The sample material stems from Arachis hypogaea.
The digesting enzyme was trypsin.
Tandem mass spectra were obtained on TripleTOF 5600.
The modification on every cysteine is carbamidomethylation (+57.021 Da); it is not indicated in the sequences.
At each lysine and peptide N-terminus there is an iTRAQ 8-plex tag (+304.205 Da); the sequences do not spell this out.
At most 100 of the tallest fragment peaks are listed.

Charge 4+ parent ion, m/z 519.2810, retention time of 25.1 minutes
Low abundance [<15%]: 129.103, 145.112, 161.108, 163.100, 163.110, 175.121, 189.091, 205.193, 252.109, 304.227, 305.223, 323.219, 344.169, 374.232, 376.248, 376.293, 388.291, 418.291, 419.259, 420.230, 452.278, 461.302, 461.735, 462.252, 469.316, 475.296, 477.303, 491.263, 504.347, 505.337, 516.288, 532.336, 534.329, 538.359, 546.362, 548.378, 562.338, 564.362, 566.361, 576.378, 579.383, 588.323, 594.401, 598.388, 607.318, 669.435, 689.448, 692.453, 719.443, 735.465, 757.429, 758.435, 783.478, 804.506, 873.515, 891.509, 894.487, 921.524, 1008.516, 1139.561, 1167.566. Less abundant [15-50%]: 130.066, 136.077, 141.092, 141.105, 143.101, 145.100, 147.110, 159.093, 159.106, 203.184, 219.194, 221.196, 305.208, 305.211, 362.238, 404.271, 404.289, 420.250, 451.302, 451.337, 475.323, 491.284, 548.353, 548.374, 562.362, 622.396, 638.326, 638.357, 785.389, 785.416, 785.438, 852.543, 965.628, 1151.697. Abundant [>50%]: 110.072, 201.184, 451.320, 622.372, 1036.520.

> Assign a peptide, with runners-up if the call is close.
#1 GEFFHNMLSQQK: 99%

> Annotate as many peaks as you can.
110.072 imm. H
362.238 b1
451.320 y1
461.735 b5++
491.284 b2
562.362 y2-NH3
579.383 y2
638.357 b3
757.429 a4
785.416 b4
1036.520 b6
1167.566 b7